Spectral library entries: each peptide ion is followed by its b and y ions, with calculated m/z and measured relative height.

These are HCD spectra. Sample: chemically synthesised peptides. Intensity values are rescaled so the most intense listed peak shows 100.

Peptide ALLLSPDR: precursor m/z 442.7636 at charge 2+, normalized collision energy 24
175.119 5 y1
185.128 57 b2
237.619 1 y4++
290.146 1 y2
294.161 1 y5++
298.213 44 b3
350.703 10 y6++
387.199 20 y3
407.245 2 y7++
411.297 4 b4
474.231 99 y4
498.329 1 b5
587.315 100 y5
700.399 95 y6
813.483 1 y7

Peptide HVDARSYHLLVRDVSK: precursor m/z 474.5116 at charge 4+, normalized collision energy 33
147.113 76 y1
234.145 16 y2
235.141 7 y6+++
237.135 28 b2
290.154 8 b5++
322.823 5 b8+++
333.213 13 y3
352.162 58 b3
352.208 2 y6++
360.518 4 b9+++
415.201 14 b7++
465.293 10 y8++
483.269 4 b12+++
483.731 47 b8++
515.295 100 y13+++
521.611 77 b13+++
533.822 4 y9++
540.273 14 b9++
553.637 28 y14+++
554.634 15 b14+++
583.645 36 b15+++
586.660 26 y15+++
596.815 9 b10++
604.341 10 y5
646.349 6 b11++
703.410 15 y6
781.913 6 b13++
816.494 22 y7
829.395 7 b7
929.578 10 y8

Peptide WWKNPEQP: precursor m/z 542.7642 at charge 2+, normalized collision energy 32
116.071 100 y1
244.129 4 y2
373.166 24 b2
373.172 24 y3
421.203 8 b6++
470.225 18 y4
584.267 4 y5
615.304 26 b4
712.357 24 b5
712.362 24 y6
841.399 16 b6
898.442 8 y7
969.458 8 b7